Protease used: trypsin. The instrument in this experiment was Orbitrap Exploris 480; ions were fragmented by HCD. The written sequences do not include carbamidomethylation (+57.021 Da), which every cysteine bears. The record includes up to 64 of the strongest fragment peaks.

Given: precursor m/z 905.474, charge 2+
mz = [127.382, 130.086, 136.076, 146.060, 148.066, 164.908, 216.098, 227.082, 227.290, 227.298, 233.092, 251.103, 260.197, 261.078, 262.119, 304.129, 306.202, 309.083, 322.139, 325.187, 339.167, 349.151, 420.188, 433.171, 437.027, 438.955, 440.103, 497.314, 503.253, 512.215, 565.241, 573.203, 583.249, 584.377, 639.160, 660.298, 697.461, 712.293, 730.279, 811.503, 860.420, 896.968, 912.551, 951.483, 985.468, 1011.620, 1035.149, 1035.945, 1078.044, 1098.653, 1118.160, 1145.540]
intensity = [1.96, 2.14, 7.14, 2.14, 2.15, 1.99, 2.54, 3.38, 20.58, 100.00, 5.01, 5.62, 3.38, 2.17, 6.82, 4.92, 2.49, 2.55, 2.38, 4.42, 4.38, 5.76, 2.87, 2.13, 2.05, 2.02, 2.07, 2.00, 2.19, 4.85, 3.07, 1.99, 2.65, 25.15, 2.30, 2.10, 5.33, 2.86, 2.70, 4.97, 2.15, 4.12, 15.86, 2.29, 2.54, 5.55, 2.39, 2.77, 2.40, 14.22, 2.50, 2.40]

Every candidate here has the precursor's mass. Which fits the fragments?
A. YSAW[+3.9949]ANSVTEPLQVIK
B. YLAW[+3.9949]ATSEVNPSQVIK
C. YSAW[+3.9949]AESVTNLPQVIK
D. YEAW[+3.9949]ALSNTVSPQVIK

C
Counting the matched b and y ions gives 6 for A, 1 for B, 12 for C and 2 for D.

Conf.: 90%
Ion assignments: y2 260.197, y5 584.377, y6 697.461, y7 811.503, y8 912.551, y9 1011.620, y10 1098.653, b2 251.103, b3 322.139, b4 512.215, b5 583.249, b6 712.293, y1-NH3 130.086, b2-H2O 233.092, b3-H2O 304.129, b5-H2O 565.241, prec-NH3(2+) 896.968, int. NLP 325.187, int. SAW[+3.9949] 349.151, int. SAW[+3.9949]A 420.188, imm. Y 136.076